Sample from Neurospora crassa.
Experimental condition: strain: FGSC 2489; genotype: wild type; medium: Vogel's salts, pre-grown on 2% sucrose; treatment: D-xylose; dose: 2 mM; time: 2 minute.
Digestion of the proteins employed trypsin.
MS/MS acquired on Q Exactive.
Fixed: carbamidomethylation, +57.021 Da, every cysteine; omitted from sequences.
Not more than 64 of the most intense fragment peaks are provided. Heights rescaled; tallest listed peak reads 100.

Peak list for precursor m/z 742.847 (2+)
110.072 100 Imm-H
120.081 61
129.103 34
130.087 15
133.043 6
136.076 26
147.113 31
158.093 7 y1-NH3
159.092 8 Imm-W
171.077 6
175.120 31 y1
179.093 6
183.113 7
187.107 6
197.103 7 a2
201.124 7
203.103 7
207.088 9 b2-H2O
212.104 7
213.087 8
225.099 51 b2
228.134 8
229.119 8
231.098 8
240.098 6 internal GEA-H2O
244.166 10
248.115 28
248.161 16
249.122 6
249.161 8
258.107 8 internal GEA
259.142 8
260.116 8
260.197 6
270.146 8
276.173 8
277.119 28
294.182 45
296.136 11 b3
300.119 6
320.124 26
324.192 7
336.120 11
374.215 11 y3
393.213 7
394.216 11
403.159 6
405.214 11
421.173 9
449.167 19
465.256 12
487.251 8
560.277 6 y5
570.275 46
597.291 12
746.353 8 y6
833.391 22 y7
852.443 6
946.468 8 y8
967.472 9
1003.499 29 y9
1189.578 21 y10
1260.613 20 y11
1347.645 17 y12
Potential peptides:
1) HSAWGISWGEAQR, probable, 90%
Molecular formula: C66H93N21O19; Monoisotopic mass: 1483.6957 Da; Backbone bonds with an ion: 10 of 12; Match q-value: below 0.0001; Protein: Homoserine O-acetyltransferase (met-5, Q1K8F9); Position in protein: 127-139; Residues the ladder does not order: G9-E10, A11-Q12